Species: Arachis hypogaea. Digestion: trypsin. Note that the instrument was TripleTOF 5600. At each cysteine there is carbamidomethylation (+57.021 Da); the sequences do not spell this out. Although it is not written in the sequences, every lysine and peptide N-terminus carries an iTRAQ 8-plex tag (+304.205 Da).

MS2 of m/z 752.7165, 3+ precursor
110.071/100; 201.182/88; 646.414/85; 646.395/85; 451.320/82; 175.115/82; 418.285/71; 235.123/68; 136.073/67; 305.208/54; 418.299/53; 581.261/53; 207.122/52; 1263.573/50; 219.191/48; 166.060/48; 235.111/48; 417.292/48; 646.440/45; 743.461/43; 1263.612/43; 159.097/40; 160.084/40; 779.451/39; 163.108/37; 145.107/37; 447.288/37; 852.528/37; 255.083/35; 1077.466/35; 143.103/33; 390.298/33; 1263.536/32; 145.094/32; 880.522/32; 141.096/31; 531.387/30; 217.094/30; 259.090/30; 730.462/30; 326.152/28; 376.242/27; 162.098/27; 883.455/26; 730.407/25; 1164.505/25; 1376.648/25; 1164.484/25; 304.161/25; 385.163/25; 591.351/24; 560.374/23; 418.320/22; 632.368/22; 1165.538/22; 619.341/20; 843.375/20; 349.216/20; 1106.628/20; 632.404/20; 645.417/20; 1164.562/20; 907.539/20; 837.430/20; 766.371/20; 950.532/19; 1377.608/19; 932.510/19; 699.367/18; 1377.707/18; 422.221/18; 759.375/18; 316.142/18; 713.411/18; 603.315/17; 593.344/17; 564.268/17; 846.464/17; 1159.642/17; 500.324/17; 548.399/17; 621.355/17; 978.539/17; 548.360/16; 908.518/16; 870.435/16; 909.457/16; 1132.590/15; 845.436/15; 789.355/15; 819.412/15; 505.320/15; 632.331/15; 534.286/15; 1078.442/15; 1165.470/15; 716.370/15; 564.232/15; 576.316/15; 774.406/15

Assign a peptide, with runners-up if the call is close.
IIDPHLVSSFFDNYER - almost certain

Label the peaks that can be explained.
304.16 is y2, 581.26 is y4, 843.38 is y6, 1077.47 is y8, 1164.51 is y9, 1263.57 is y10, 1376.65 is y11, 418.30 is b1, 531.39 is b2, 646.41 is b3, 743.46 is b4, 880.52 is b5, 564.23 is y4-NH3, 390.30 is a1, 852.53 is a5, 110.07 is H immonium

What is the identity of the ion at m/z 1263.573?
The ion at m/z 1263.573 is y10, corresponding to the last 10 residues (VSSFFDNYER), charge 1+.